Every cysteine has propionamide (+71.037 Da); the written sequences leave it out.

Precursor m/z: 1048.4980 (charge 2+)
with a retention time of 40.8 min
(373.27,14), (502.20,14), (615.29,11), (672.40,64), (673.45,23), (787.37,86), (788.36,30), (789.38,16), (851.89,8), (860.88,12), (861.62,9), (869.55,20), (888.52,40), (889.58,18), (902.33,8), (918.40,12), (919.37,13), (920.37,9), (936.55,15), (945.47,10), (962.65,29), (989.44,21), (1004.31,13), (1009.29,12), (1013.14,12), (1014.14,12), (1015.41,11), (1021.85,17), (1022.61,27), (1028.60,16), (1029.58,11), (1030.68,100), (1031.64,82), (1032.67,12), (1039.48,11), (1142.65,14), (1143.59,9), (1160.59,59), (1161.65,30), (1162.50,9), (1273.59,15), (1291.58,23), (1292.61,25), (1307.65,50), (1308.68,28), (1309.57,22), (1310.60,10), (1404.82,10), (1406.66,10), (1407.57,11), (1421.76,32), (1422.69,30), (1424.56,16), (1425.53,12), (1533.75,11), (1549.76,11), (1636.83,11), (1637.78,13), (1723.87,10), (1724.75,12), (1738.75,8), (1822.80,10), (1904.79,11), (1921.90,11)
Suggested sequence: ATGETSQNFNGTTN[Deamidated]GLEVVR, 0.99
PTMs: deamidation on N14
Chemical formula: C86H138N26O35
Monoisotopic mass: 2094.9818 Da
Backbone bonds with an ion: 17 of 19
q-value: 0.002
Neutral mass: 2094.981 Da
Residues whose order the peaks leave open: G3-E4, N10-G11
Identified fragments: 373.27 [y3], 502.20 [y4], 615.29 [y5], 672.40 [y6], 787.37 [y7], 888.52 [y8], 989.44 [y9], 1160.59 [y11], 1307.65 [y12], 1421.76 [y13], 1549.76 [y14], 1636.83 [y15], 869.55 [y16^2+], 962.65 [y18^2+], 1013.14 [y19^2+], 789.38 [b8], 1309.57 [b13], 1424.56 [b14], 1723.87 [b17], 1822.80 [b18], 1921.90 [b19], 918.40 [b9-H2O], 919.37 [b9-NH3], 1291.58 [b13-H2O], 1292.61 [b13-NH3], 1406.66 [b14-H2O], 1407.57 [b14-NH3], 1904.79 [b19-NH3], 1039.48 [prec-H2O^2+], 673.45 [y6 isotope], 788.36 [y7 isotope], 889.58 [y8 isotope], 920.37 [b9-NH3 isotope], 1161.65 [y11 isotope], 1308.68 [y12 isotope], 1310.60 [b13 isotope], 1422.69 [y13 isotope], 1425.53 [b14 isotope], 1637.78 [y15 isotope], 1724.75 [b17 isotope]

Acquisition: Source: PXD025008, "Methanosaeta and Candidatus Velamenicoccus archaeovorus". Recorded for this sample: run type: fraction series; organism: Methanosaeta and Candidatus Velamenicoccus archaeovorus (enrichment culture); material: cells; medium: methanogenic medium with limonene as carbon source; extract: 10 000 S pellet (10kS cells); fraction: gel slice 02. Enzymatic digestion was performed using trypsin. Fragment spectra were generated by CID and measured on LTQ Orbitrap Velos. Fragment masses are of low resolution, good to about 0.5 m/z.